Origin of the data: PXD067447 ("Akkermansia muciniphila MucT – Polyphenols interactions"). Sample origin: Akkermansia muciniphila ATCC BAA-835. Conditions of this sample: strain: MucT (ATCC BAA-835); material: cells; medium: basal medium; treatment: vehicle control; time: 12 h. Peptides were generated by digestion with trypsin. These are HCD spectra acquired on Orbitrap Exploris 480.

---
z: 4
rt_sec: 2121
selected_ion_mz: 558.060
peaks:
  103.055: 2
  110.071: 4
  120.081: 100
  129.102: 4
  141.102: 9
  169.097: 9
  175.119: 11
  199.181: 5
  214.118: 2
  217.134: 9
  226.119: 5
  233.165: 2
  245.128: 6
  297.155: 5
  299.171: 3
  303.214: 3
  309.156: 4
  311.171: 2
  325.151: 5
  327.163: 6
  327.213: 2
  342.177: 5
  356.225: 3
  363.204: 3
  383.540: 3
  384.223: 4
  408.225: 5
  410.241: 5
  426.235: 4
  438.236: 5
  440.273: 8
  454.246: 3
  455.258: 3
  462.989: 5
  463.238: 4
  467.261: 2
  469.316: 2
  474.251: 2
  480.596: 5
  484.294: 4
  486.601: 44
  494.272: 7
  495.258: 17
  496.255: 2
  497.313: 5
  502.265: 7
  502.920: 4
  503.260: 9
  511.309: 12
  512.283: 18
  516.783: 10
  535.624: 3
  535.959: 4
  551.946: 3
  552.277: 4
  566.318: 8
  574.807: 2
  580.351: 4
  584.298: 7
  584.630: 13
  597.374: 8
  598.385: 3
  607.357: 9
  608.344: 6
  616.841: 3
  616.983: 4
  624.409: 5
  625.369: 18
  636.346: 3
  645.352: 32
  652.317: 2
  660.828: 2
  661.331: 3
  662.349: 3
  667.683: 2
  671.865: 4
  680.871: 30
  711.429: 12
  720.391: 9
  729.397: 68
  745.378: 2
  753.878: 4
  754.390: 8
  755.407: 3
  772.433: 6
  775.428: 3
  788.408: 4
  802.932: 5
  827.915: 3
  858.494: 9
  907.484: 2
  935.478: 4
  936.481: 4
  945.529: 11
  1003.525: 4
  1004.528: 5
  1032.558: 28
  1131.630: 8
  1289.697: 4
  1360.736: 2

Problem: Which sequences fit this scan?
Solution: QGGVLGIFPAGTVSSFSLAHKR [99%]

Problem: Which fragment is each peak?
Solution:
Imm-H	110.071
Imm-F	120.081
int. PA-CO	141.102
int. PA	169.097
y1	175.119
int. GGV	214.118
int. FP-CO	217.134
int. PAG	226.119
int. FP	245.128
y2	303.214
b4-NH3	325.151
b4	342.177
int. PAGTV	426.235
b5-NH3	438.236
y3	440.273
y13³⁺	454.246
b5	455.258
y14³⁺	486.601
b6-H2O	494.272
b6-NH3	495.258
y4	511.309
b6	512.283
y9²⁺	516.783
y15³⁺	535.624
y15³⁺ isotope	535.959
y10²⁺	566.318
a7	597.374
b7-H2O	607.357
b7-NH3	608.344
y11²⁺	616.841
b7	625.369
y12-H2O²⁺	636.346
y12²⁺	645.352
y13-H2O²⁺	671.865
y13²⁺	680.871
y6	711.429
y14-H2O²⁺	720.391
y14²⁺	729.397
b8-NH3	755.407
b8	772.433
y15²⁺	802.932
y7	858.494
y8	945.529
y9	1032.558
y10	1131.630
y12	1289.697
y13	1360.736

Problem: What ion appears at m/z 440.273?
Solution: The peak at m/z 440.273 belongs to y3, i.e. the last 3 residues (HKR), charge 1+.

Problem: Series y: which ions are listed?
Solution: y1, y2, y3, y4, y6, y7, y8, y9, y10, y11, y12, y13, y14 and y15.

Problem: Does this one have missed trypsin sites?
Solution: The chain stayed uncut after K21, which makes 1.

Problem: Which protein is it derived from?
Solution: Phospholipid/glycerol acyltransferase (Amuc_0593, B2UPF3), residues 159 to 180.